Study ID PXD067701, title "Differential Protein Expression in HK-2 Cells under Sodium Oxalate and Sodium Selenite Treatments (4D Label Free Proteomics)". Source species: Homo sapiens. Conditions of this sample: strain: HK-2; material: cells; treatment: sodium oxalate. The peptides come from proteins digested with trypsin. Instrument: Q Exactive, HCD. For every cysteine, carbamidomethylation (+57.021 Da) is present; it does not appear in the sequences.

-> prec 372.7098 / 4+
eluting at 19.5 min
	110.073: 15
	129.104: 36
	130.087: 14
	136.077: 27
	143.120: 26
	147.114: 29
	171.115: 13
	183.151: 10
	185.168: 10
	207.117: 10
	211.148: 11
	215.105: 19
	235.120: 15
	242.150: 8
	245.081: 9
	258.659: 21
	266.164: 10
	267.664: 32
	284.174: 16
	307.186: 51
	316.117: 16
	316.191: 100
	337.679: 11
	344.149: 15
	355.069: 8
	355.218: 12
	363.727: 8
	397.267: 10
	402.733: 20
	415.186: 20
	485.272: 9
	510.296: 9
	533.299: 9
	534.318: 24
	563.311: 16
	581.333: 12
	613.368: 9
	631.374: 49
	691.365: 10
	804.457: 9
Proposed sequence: VDEAVAVLQAHHAK
Match confidence: very high, 98%
Lower-ranked matches: none
Chemical formula: C65H106N20O20; Calculated monoisotopic mass: 1486.7892 Da; Mass error: +14.0 ppm; Intensity explained: 31%; Cleavages seen: 7 of 13; Organism: Homo sapiens; Residues the ladder does not order: V1-D2, V5-V7, A10-A13
Annotation:
110.073 → immonium H
129.104 → y1-H2O
130.087 → y1-NH3
147.114 → y1
215.105 → b2
242.150 → internal AVA
316.117 → internal DEA
337.679 → y6-NH3^2
344.149 → b3
402.733 → y7^2
415.186 → b4
563.311 → y5
691.365 → y6
804.457 → y7